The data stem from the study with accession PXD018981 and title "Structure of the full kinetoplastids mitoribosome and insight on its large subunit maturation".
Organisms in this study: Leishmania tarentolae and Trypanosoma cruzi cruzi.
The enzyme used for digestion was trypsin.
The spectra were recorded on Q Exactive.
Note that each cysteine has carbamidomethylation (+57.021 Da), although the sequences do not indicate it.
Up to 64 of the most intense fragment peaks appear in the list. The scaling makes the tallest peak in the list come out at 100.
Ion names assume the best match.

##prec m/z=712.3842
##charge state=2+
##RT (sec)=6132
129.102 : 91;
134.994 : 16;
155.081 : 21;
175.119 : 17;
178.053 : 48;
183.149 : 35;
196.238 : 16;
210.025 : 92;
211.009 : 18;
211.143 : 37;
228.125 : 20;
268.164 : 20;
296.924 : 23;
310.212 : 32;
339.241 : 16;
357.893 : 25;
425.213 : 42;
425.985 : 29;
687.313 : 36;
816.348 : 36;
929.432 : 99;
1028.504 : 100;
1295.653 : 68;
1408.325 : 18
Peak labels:
1028.504	y8
929.432	y7
1295.653	y11
425.213	y3
211.143	internal PI
816.348	y6
687.313	y5
183.149	internal PI-CO
310.212	internal PIV
155.081	internal GP
268.164	internal GPI
175.119	y1
Putative IDs: {"KGPIVLEFDSYR": 0.99}
Modifications: none; Mass error: +2.2 ppm; Intensity explained: 57%; Backbone bonds with an ion: 7 of 11; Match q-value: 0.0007; Cleavage: one end was not made by the enzyme; Order not fixed by the main ion series: G2-I4, F8-D9, S10-Y11